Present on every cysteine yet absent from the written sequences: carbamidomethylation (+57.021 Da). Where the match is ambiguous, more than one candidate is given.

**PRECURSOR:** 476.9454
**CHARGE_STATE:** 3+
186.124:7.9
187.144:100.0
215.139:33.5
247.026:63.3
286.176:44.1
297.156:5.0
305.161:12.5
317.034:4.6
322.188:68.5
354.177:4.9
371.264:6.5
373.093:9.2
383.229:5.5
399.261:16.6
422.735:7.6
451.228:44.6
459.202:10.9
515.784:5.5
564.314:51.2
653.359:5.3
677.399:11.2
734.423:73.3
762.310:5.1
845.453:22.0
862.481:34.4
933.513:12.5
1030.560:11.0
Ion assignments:
a2: 187.144
y6: 734.423
y2: 322.188
y4: 564.314
y3: 451.228
b3: 286.176
y7: 862.481
b2: 215.139
y7-NH3: 845.453
b4: 399.261
y2-NH3: 305.161
y8: 933.513
y5: 677.399
y9: 1030.560
y7-H2O++: 422.735
a4: 371.264
y9++: 515.784
internal PAQ: 297.156
internal PAQG: 354.177
Best hit: TIALPAQGLIEFR
P(correct): 0.99
Precursor error: +0.5 ppm
Share of listed intensity explained: 83%
Bond coverage: 10 of 12
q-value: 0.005
Measured neutral mass: 1427.814 Da

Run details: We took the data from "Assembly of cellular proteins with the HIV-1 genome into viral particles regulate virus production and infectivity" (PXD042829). Organism: Homo sapiens. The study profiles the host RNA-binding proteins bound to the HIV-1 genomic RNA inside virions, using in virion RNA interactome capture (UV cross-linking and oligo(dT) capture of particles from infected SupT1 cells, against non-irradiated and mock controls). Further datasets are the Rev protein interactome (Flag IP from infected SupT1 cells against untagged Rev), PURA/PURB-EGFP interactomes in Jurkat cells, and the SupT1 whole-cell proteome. Proteins were subjected to digestion with trypsin. Spectrometer: Q Exactive. Where isotope peaks gave a fragment's charge, it was converted to its singly charged m/z.